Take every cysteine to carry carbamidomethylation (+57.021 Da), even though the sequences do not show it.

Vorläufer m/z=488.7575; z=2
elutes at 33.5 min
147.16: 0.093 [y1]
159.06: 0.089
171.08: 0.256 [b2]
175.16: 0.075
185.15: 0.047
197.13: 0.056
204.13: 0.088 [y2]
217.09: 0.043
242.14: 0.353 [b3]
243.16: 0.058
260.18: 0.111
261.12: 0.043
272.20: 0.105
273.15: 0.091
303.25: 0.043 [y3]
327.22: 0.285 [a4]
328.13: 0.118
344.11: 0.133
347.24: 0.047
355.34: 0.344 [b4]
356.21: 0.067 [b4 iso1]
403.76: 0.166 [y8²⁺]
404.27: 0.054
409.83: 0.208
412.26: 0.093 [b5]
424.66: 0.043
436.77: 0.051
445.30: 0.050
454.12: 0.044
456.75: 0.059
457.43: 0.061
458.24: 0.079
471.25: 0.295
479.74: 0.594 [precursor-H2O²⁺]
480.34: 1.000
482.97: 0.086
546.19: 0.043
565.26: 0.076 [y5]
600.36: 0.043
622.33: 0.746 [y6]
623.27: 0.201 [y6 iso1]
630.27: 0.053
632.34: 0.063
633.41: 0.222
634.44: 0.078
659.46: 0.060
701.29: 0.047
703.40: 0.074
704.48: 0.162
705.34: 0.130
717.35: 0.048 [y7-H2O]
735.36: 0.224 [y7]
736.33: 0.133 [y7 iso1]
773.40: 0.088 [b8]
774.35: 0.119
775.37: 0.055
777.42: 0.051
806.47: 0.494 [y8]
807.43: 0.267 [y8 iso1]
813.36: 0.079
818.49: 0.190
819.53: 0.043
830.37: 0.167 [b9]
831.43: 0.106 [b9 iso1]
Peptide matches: {"VAALGDM[Oxidation]VGK": "99%"}
Mods: oxidation on M7
Chemical formula: C41H73N11O14S
Matched intensity: 52%
Bonds covered: 7 of 9
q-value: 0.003
Protein's organism: Prymnesium parvum
Precursor neutral mass: 975.500 Da

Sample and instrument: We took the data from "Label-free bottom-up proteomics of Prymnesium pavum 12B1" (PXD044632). Derived from Prymnesium parvum. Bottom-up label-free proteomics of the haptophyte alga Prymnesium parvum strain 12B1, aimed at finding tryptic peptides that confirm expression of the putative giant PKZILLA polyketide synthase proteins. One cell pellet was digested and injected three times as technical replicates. Sample details: strain: 12B1; material: lyophilized cell pellet; extract: tryptic peptides (urea/SDS lysate). Protease used: trypsin. The spectra come from Orbitrap Fusion, and fragmentation was by CID. Fragment tolerance: 0.5 m/z.